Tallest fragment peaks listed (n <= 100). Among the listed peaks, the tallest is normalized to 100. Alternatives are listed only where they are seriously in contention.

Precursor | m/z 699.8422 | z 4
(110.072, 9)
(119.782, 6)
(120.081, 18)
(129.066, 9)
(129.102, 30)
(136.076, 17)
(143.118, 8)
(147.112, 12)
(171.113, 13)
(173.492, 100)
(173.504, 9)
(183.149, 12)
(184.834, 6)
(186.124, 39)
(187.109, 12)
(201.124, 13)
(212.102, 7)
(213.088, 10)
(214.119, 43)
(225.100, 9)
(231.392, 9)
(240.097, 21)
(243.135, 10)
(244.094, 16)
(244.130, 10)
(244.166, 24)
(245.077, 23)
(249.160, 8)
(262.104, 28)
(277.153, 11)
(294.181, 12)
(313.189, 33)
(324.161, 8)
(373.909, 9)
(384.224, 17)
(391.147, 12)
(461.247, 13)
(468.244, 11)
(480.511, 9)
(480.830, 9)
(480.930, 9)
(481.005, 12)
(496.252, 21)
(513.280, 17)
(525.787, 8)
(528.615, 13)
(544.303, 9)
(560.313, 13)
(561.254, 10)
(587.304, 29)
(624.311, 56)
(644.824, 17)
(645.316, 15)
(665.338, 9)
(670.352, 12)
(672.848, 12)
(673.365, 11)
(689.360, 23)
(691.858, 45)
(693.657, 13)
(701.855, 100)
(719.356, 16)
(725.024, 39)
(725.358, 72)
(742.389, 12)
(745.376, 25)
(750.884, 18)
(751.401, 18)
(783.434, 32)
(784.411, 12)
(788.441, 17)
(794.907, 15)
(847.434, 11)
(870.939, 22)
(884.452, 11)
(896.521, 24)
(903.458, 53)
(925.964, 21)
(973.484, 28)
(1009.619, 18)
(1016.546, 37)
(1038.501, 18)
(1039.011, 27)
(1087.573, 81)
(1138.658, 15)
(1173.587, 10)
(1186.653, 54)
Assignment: SHSLAQPPEFDSGVETFSIHAEK[Carboxymethyl]PK [very low]
Measured neutral mass: 2795.340 Da
Ions assigned: 110.072 is imm. H | 120.081 is imm. F | 129.102 is y1-H2O | 147.112 is y1 | 187.109 is y4+++ | 225.100 is b2 | 244.166 is y2 | 496.252 is b5 | 624.311 is b6 | 672.848 is y11++ | 725.024 is y19+++ | 725.358 is y19+++ isotope | 742.389 is y13-NH3++ | 750.884 is y13++ | 1038.501 is y18++ | 1039.011 is y18++ isotope

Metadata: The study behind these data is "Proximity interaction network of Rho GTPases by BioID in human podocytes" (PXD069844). Material from Homo sapiens was analysed. Conditions of this sample: material: immortalized podocytes, streptavidin pulldown; treatment: BioID bait Rac1; genotype: nucleotide-free mutant. The protease used was trypsin. The instrument was Orbitrap Fusion.